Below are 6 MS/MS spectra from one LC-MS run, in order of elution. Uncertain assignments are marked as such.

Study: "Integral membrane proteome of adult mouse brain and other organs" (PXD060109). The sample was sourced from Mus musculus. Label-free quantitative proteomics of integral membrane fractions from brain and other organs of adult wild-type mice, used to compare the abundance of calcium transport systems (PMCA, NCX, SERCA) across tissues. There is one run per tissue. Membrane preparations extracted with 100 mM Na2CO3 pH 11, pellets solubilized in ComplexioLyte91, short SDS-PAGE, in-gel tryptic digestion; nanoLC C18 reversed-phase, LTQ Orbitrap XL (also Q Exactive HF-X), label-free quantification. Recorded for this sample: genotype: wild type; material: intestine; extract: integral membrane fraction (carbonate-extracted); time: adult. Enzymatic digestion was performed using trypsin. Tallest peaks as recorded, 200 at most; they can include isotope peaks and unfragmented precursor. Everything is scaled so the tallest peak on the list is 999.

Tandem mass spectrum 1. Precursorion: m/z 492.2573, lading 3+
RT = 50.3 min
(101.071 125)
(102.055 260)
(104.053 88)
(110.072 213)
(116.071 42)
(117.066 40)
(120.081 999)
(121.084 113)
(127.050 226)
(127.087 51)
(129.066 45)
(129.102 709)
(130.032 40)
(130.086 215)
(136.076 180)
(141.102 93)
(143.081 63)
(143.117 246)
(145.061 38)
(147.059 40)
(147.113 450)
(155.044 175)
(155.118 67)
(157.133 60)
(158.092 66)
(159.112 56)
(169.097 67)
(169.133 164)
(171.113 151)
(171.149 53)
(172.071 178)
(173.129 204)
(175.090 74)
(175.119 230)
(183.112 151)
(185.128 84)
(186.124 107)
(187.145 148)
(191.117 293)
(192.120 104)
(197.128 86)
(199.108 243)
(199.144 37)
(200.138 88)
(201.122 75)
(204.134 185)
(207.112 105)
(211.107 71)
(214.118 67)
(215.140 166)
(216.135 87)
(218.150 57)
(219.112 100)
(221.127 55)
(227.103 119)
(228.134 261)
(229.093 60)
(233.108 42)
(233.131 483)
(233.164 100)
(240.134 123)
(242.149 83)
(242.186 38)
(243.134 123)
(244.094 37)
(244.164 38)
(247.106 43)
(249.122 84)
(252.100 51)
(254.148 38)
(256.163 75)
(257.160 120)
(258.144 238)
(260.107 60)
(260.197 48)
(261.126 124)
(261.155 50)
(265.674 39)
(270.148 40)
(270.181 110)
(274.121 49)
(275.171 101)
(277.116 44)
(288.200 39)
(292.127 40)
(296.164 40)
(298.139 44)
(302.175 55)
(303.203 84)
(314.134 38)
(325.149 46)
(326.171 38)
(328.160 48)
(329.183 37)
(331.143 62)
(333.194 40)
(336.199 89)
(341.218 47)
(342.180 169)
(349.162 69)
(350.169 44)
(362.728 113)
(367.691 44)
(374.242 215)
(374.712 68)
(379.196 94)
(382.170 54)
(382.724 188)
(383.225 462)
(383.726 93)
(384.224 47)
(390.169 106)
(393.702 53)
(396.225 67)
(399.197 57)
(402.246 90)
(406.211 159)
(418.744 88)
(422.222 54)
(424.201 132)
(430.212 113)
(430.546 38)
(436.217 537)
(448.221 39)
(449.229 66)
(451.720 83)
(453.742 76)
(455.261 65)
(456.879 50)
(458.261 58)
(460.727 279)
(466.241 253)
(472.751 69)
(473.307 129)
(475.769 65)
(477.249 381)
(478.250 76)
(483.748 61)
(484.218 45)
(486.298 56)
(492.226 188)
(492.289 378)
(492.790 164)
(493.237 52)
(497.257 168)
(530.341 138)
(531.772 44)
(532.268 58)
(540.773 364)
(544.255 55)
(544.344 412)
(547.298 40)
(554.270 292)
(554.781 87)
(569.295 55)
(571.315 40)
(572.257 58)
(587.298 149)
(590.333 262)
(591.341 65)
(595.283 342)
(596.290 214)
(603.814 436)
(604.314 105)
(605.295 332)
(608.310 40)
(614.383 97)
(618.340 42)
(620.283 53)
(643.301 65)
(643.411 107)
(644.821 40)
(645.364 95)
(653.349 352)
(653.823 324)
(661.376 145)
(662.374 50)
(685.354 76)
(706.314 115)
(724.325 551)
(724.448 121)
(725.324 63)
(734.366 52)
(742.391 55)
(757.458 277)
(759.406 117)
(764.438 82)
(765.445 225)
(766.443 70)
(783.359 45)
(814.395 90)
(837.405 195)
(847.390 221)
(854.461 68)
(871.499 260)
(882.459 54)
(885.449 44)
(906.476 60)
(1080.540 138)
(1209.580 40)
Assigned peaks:
147.113	y1
275.171	y2
406.211	y3
477.249	y4
590.333	y5
661.376	y6
243.134	b2
685.354	b6
814.395	b7
129.102	y1-H2O
130.086	y1-NH3
257.160	y2-H2O
258.144	y2-NH3
544.255	y10-NH3^2
608.310	y11-NH3^2
215.140	a2
101.071	immonium Q
102.055	immonium E
104.053	immonium M
478.250	y4 M+1
591.341	y5 M+1
662.374	y6 M+1
First choice: LEKAENEALAMQK, probable, 90%
Modifications: none | Error: +0.2 ppm
Likely interfering peptide: INNVAVAVGK [z=2] - y2 204.134, b2 228.134, y3 303.203, b3 342.180, y4 374.242, y5 473.307, y6 544.344, y7 643.411, y8 757.458, y9 871.499

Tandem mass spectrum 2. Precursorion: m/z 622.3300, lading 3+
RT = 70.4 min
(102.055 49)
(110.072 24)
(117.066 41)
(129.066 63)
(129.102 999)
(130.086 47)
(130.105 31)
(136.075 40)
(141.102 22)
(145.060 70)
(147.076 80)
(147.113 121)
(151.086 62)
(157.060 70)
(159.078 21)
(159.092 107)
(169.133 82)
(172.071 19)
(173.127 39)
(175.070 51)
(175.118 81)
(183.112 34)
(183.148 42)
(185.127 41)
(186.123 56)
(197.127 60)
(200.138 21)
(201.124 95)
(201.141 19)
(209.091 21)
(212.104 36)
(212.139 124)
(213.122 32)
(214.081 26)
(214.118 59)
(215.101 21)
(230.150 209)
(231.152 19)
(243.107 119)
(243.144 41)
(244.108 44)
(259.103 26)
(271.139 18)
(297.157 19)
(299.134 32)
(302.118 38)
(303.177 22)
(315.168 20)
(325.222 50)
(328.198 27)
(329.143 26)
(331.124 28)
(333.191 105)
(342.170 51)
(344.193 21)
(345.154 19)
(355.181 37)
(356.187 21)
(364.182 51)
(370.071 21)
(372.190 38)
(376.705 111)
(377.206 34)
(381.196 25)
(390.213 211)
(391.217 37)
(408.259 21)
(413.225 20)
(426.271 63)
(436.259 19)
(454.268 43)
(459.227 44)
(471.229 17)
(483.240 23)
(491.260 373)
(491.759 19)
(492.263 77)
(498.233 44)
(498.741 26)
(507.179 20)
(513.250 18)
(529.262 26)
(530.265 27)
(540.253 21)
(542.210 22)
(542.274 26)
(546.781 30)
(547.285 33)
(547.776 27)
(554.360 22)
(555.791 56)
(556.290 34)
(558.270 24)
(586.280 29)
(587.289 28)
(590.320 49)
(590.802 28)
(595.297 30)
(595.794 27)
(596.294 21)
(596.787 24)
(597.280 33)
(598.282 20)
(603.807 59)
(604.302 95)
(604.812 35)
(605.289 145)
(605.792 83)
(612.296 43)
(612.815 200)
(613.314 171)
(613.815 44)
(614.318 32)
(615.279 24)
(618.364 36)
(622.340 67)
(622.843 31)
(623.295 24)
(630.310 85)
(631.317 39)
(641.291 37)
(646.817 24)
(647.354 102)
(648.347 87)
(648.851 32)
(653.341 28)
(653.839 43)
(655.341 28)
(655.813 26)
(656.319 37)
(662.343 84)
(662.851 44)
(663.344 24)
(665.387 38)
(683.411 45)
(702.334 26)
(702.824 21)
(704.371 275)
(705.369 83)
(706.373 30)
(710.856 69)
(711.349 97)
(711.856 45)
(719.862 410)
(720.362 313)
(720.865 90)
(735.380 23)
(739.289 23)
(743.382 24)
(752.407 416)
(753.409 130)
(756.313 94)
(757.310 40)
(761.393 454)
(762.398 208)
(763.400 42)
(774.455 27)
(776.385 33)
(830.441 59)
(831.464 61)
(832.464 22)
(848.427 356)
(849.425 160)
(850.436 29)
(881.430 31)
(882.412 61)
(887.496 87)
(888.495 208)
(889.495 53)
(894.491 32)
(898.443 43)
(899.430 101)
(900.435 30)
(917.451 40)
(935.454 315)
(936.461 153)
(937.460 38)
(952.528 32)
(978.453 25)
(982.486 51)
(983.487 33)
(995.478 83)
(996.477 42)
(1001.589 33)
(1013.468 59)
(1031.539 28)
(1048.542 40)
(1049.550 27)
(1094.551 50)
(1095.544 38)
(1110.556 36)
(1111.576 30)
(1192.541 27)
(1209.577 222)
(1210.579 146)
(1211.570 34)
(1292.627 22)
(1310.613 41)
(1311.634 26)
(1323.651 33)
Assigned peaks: -
First choice: unknown
Seems to contain ions of: KTPVKEPNSENVDISSGGGVTGWK [z=4] - y1 147.113, b2 230.150, y2 333.191, y3 390.213, b4 426.271, y4 491.260, y6 647.354, b6 683.411, y7 704.371, y8 761.393, y9 848.427, y10 935.454, y11 1048.542

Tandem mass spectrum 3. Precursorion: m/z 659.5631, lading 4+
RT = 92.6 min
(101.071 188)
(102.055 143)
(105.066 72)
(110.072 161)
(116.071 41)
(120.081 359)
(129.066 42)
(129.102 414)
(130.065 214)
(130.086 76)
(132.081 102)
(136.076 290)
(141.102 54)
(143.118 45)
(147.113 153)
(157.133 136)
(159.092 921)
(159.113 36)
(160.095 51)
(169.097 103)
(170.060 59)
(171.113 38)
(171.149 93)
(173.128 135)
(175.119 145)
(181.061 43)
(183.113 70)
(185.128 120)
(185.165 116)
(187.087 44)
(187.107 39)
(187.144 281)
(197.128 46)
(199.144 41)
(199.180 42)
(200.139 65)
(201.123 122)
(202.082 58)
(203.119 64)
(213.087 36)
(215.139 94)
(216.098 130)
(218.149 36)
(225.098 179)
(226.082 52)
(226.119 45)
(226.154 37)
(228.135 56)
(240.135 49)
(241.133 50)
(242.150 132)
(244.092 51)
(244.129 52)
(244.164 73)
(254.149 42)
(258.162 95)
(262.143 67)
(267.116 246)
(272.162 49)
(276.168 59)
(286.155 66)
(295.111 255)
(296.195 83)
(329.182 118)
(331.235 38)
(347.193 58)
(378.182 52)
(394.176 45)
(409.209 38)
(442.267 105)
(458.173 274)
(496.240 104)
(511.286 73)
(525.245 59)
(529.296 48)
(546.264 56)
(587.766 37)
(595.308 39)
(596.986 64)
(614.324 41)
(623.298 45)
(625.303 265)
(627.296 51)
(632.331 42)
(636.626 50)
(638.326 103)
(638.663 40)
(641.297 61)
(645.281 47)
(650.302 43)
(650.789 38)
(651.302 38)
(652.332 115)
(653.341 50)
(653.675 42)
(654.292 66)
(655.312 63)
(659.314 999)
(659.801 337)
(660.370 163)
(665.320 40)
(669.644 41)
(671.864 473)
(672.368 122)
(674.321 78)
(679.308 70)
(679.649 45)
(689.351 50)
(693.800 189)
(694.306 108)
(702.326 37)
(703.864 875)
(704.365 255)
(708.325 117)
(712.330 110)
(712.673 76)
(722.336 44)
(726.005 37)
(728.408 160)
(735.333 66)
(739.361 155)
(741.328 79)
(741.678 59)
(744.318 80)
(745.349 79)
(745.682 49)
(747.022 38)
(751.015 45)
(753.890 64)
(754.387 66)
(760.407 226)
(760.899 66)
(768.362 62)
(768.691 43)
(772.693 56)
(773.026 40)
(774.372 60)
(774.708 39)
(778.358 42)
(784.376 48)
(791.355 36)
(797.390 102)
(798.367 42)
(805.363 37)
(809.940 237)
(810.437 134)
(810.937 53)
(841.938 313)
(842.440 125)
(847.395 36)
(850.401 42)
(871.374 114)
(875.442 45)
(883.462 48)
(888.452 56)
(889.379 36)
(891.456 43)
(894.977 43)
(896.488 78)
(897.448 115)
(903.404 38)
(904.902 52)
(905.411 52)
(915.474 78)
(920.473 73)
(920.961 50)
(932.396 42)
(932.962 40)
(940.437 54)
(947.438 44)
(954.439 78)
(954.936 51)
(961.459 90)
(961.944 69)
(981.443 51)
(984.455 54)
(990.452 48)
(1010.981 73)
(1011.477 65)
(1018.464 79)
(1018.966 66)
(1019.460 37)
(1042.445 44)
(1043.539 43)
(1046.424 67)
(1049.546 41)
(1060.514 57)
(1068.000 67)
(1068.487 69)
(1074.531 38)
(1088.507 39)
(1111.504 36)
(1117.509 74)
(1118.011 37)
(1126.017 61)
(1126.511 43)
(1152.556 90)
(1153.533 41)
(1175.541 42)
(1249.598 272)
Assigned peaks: -
First choice: unidentified

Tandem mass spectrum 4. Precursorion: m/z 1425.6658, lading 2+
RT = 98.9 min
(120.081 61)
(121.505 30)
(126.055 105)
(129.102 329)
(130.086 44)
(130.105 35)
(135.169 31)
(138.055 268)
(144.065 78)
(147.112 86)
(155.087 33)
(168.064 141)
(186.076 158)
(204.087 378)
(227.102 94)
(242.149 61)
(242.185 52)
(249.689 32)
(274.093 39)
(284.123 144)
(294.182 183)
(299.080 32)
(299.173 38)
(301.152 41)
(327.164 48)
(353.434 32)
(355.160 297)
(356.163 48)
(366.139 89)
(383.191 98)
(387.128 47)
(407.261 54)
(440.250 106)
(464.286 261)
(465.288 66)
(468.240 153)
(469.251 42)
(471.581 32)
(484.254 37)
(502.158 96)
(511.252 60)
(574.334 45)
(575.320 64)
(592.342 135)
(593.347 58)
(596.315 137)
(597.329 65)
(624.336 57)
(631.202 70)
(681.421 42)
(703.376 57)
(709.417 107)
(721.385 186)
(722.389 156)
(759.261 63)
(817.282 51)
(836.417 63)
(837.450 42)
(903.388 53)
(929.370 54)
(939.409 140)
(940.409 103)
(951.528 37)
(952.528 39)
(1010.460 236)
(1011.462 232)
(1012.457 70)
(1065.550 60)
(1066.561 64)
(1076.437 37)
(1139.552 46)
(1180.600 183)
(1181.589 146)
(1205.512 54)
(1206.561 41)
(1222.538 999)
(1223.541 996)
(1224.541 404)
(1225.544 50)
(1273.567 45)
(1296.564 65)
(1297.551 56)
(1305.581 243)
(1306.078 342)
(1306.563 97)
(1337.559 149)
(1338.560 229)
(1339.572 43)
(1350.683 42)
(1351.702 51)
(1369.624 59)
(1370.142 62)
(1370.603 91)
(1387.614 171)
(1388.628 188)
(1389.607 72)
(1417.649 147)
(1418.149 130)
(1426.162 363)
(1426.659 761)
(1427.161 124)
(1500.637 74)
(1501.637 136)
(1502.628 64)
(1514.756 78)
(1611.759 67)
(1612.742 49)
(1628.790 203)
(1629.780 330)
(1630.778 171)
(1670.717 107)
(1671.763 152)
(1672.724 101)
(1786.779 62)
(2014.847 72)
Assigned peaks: -
First choice: no confident match

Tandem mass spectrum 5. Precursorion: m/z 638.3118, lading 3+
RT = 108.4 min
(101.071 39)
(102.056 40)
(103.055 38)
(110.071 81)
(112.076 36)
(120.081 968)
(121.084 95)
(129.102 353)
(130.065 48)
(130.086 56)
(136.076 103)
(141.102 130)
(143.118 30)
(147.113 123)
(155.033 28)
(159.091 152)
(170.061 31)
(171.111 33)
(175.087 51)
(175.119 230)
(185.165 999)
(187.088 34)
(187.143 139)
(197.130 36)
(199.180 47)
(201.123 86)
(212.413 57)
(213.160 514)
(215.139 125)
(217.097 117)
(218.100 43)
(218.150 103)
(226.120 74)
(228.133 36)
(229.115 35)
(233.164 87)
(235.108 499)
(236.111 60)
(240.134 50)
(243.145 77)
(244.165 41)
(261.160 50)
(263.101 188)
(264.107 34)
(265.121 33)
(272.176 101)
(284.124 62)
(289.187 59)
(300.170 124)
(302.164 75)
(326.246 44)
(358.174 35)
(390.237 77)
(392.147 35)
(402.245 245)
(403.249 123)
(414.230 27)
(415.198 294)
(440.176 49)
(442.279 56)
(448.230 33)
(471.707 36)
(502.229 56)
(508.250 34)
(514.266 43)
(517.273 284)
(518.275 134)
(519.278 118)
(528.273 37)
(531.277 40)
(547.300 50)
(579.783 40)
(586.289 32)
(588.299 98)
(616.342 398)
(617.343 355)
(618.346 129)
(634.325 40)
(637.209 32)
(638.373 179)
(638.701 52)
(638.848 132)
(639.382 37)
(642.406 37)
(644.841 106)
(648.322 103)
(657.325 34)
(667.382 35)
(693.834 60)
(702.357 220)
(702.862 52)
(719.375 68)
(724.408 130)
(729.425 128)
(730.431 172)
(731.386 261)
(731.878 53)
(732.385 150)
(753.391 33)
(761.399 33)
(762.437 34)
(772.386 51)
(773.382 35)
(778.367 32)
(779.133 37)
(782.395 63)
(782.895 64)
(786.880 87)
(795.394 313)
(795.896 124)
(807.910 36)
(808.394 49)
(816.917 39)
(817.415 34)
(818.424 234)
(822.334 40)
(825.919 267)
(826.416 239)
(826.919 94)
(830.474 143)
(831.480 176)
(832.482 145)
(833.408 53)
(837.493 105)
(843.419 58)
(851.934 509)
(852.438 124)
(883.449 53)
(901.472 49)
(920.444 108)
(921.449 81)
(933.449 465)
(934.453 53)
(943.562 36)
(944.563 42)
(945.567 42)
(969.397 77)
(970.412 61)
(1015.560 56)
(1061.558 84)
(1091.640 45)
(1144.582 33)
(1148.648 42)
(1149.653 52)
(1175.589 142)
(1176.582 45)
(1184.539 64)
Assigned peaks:
175.119	y1
448.230	y3
547.300	y4
634.325	y5
731.386	y6
933.449	y8
731.878	y12^2
782.395	y13^2
825.919	y14^2
263.101	b2
415.198	y7-NH3^2
816.917	y14-H2O^2
235.108	a2
508.250	int. STYR
518.275	int. TYRP
120.081	immonium F
136.076	immonium Y
159.091	immonium W
121.084	immonium F M+1
236.111	a2 M+1
264.107	b2 M+1
732.385	y6 M+1
782.895	y13^2 M+1
817.415	y14-H2O^2 M+1
826.416	y14^2 M+1
826.919	y14^2 M+2
934.453	y8 M+1
First choice: DFSTYRPLSDPSVWSR, secure, 98%
Modifications: none | Error: +1.1 ppm

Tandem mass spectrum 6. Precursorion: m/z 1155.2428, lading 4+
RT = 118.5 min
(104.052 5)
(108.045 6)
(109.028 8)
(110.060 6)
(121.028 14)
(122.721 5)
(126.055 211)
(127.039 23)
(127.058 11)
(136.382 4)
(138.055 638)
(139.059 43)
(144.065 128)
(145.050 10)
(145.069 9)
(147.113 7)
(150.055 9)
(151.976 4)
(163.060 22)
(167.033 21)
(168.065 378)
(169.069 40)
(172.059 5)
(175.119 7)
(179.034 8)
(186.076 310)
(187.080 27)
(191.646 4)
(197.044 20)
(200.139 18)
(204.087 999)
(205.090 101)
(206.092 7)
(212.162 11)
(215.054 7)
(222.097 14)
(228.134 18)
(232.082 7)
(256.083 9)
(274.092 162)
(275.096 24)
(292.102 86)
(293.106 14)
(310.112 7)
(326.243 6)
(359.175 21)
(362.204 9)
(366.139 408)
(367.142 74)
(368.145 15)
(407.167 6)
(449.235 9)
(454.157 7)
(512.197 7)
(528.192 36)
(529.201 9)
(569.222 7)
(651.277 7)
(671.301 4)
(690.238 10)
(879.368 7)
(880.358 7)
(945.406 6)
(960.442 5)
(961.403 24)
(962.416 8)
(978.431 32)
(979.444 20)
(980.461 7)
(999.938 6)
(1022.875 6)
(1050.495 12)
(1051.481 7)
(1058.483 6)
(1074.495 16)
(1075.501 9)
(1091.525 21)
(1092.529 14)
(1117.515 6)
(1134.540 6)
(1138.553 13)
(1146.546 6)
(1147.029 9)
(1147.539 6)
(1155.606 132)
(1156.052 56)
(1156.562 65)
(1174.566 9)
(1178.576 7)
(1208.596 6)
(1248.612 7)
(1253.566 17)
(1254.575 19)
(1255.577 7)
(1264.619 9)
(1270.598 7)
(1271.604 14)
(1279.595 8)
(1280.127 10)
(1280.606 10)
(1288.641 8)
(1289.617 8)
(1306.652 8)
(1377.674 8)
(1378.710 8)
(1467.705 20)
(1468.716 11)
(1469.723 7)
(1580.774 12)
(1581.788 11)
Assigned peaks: -
First choice: not identified